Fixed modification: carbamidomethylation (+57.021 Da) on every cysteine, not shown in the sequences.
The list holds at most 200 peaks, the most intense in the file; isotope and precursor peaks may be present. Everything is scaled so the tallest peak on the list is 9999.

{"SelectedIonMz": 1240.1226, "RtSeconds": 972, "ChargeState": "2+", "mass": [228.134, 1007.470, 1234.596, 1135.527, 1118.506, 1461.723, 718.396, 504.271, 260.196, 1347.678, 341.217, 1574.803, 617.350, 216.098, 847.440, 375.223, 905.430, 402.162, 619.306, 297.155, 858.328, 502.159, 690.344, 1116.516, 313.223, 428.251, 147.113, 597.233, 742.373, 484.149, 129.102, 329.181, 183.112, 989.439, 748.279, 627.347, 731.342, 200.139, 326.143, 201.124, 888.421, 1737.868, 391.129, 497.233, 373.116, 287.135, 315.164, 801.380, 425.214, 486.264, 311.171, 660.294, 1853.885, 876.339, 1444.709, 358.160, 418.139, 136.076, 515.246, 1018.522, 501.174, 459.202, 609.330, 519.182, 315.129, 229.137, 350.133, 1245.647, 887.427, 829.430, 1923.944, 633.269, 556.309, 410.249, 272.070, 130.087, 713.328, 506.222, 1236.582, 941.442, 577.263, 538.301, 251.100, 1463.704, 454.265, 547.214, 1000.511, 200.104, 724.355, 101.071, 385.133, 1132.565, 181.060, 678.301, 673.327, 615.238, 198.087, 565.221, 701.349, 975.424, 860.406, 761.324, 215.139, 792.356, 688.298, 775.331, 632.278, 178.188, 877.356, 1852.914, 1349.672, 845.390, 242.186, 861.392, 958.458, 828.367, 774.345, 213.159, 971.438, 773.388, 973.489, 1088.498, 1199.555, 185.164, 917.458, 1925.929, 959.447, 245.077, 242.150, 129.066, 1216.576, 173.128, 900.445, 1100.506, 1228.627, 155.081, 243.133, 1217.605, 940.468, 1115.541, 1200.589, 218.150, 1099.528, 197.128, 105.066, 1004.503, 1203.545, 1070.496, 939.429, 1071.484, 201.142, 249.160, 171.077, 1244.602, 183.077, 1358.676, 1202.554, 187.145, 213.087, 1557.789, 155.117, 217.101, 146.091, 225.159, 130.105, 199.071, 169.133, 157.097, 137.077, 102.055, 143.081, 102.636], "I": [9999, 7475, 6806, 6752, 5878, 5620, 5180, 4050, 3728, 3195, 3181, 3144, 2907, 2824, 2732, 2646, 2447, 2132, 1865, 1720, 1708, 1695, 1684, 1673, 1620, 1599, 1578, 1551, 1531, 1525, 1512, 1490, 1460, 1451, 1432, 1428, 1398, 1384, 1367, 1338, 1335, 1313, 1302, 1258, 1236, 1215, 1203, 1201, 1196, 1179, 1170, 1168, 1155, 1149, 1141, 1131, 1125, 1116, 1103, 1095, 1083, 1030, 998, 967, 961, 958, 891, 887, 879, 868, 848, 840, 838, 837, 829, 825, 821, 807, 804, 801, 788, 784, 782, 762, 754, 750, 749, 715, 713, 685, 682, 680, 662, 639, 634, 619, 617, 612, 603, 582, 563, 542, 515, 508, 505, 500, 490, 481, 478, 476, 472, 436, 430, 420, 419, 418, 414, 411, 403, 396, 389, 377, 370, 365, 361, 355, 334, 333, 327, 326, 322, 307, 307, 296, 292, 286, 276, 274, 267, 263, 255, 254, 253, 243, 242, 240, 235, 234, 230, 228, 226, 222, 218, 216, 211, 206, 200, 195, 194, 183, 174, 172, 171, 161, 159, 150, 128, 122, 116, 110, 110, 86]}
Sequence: AGVLSQADYLNLVQCETLEDLK 99%
Modified residues: only the fixed ones; Share of listed intensity explained: 67%; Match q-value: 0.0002; Precursor neutral mass: 2478.231 Da
Explained peaks:
ion	m/z
b3	228.134
y8	1007.470
y10	1234.596
y9	1135.527
y9-NH3	1118.506
y12	1461.723
y6	718.396
y4	504.271
y2	260.196
y11	1347.678
b4	341.217
y13	1574.803
y5	617.350
SQ internal	216.098
y7	847.440
y3	375.223
b9	905.430
SQAD internal	402.162
a4	313.223
b5	428.251
y1	147.113
b8	742.373
y1-H2O	129.102
LSQ internal	329.181
LS-H2O internal	183.112
b7	627.347
a3	200.139
LS internal	201.124
y14	1737.868
CET internal	391.129
CET-H2O internal	373.116
SQA internal	287.135
LSQ-H2O internal	311.171
y12-NH3	1444.709
LED internal	358.160
QCE internal	418.139
Imm-Y	136.076
b10	1018.522
b7-H2O	609.330
QCET internal	519.182
QAD internal	315.129
b3 isotope	229.137
ADY internal	350.133
b12	1245.647
b9-H2O	887.427
y7-H2O	829.430
y16	1923.944
b6	556.309
y1-NH3	130.087
DYLN internal	506.222
b6-H2O	538.301
b10-H2O	1000.511
QA internal	200.104
b8-H2O	724.355
a2	101.071
b11	1132.565
SQ-H2O internal	198.087
TL internal	215.139
y2-H2O	242.186
VL internal	213.159
VL-CO internal	185.164
ED internal	245.077
b2	129.066
y10-H2O	1216.576
LS-CO internal	173.128
b12-NH3	1228.627
LE internal	243.133
b11-NH3	1115.541
TL-H2O internal	197.128
a3 isotope	201.142
TL-CO internal	187.145
y13-NH3	1557.789
SQ internal isotope	217.101
y1-H2O isotope	130.105
GV internal	157.097
Imm-Y isotope	137.077
Imm-E	102.055

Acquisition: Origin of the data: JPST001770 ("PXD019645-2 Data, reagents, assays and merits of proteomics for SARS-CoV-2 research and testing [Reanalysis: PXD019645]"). Proteins were subjected to digestion with trypsin. Data acquired on Orbitrap Fusion Lumos.